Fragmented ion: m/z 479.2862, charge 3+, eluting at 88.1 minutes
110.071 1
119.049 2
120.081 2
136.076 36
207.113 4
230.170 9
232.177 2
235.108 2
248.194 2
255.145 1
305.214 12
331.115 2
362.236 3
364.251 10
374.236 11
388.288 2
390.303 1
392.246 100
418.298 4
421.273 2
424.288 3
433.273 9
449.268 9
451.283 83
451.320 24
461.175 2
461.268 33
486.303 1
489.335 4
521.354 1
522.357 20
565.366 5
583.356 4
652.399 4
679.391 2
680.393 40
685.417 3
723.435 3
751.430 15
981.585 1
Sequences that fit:
1. (tmtpro)-FLDAYAK(tmtpro), fairly high
PTMs: a TMTpro tag on the N-terminus and a TMTpro tag on K7 | Elemental formula: C56[13C]14H108N10[15N]4O17 | Calculated monoisotopic mass: 1434.8368 Da | Precursor mass error: -0.0 ppm | Matched intensity: 35% | Cleavages seen: 5 of 6 | Protein: Lysosomal acid glucosylceramidase (Gba1, P17439) | Position in protein: 235-241 | Precursor neutral mass: 1434.837 Da
Matched peaks: {"imm(F)": 120.081, "imm(Y)": 136.076, "tag ion": 305.214, "a1": 424.288, "y1": 451.320, "y2": 522.357, "b2": 565.366, "a3": 652.399, "b3": 680.393, "y3": 685.417, "a4": 723.435, "b4": 751.430}

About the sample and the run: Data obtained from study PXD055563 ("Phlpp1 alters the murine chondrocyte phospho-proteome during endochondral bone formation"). The biological source of the sample is Mus musculus. Experimental condition: material: chondrocytes; extract: total protein (unenriched); fraction: 04. The proteins were cleaved with trypsin. Acquisition was done on Orbitrap Fusion Lumos.